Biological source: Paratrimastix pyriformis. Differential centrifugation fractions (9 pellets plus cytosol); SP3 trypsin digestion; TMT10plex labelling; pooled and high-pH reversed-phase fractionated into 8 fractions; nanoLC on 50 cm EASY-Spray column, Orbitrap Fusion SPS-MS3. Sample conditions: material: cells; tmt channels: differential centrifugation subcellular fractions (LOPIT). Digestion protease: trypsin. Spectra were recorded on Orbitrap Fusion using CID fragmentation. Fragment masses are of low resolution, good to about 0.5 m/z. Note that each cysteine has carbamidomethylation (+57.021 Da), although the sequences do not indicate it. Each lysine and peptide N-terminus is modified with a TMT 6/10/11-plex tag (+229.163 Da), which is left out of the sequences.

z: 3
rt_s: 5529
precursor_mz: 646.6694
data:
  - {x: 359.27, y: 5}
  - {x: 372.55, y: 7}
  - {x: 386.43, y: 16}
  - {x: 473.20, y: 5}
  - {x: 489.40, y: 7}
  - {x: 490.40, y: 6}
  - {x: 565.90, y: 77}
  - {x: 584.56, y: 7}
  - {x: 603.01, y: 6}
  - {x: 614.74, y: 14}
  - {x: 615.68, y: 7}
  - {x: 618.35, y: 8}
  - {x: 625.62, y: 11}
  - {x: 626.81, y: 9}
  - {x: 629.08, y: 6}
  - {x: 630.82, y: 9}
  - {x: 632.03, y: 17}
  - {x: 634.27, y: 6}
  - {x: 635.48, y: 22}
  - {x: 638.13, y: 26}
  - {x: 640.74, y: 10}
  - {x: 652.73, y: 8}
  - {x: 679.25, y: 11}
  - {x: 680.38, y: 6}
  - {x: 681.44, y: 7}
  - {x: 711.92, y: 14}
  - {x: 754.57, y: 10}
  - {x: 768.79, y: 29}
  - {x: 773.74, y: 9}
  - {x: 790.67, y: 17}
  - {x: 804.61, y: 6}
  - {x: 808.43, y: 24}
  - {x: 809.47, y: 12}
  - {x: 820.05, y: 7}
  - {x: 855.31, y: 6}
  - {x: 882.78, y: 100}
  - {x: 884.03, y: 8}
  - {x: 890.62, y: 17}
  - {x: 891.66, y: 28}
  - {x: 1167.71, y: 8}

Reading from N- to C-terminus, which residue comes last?
Arginine, i.e. R.

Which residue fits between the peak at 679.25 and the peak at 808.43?
Peak-to-peak difference 129.18; matches glutamate (E), residue mass 129.04.

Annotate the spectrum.
mz,ion
359.27,b1
386.43,b5++
565.90,b8++
584.56,y9++
640.74,p-H2O+++
679.25,y5
680.38,y5 isotope
711.92,b10++
768.79,b11++
790.67,y13++
808.43,y6
809.47,y6 isotope
882.78,b13++
1167.71,y9

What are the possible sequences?
EAGQRPFDEYLLDR (confidence 99%)